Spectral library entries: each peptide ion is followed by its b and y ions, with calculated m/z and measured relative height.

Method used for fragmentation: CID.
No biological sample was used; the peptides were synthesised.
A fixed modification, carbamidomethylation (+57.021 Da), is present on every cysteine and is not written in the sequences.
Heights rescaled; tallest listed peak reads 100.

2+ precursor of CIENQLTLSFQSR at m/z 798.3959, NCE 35
(262.151 8) [y2]
(274.122 6) [b2]
(369.201 1) [y6++]
(390.210 14) [y3]
(403.165 12) [b3]
(419.725 3) [y7++]
(476.267 2) [y8++]
(537.278 44) [y4]
(540.296 4) [y9++]
(597.317 6) [y10++]
(624.310 100) [y5]
(645.266 19) [b5]
(661.839 13) [y11++]
(737.394 33) [y6]
(758.350 26) [b6]
(838.442 61) [y7]
(859.398 10) [b7]
(951.526 35) [y8]
(972.482 28) [b8]
(1059.514 14) [b9]
(1079.584 14) [y9]
(1193.627 18) [y10]
(1206.582 10) [b10]
(1322.670 25) [y11]
(1334.641 8) [b11]
(1421.673 7) [b12]

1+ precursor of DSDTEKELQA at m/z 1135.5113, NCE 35
(419.141 3) [b4]
(548.183 20) [b5]
(588.335 22) [y5]
(676.278 14) [b6]
(717.378 5) [y6]
(805.321 63) [b7]
(818.425 22) [y7]
(918.405 100) [b8]
(933.452 9) [y8]
(1020.484 43) [y9]
(1046.464 100) [b9]

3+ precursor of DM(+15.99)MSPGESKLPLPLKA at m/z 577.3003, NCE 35
(218.150 3) [y2]
(263.070 14) [b2]
(271.189 2) [y5++]
(319.715 10) [y6++]
(331.234 3) [y3]
(376.257 6) [y7++]
(394.110 11) [b3]
(428.287 19) [y4]
(440.305 6) [y8++]
(481.142 19) [b4]
(483.821 18) [y9++]
(490.197 9) [b9++]
(541.371 32) [y5]
(546.739 51) [b10++]
(548.342 21) [y10++]
(595.265 2) [b11++]
(625.379 59) [y12++]
(638.424 46) [y6]
(651.807 9) [b12++]
(668.895 100) [y13++]
(700.333 10) [b13++]
(734.416 71) [y14++]
(751.508 26) [y7]
(756.875 15) [b14++]
(764.259 24) [b7]
(851.291 5) [b8]
(879.603 2) [y8]
(966.635 7) [y9]
(979.386 3) [b9]
(1092.470 2) [b10]
(1095.677 1) [y10]
(1189.523 1) [b11]
(1249.751 1) [y12]
(1302.607 1) [b12]

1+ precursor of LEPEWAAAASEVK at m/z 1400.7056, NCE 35
(462.256 2) [y4]
(533.293 6) [y5]
(604.330 9) [y6]
(675.367 12) [y7]
(726.346 4) [b6]
(746.404 7) [y8]
(797.383 9) [b7]
(868.420 13) [b8]
(932.484 18) [y9]
(939.457 16) [b9]
(1026.489 6) [b10]
(1061.526 1) [y10]
(1155.532 8) [b11]
(1158.579 100) [y11]
(1254.600 13) [b12]
(1287.622 3) [y12]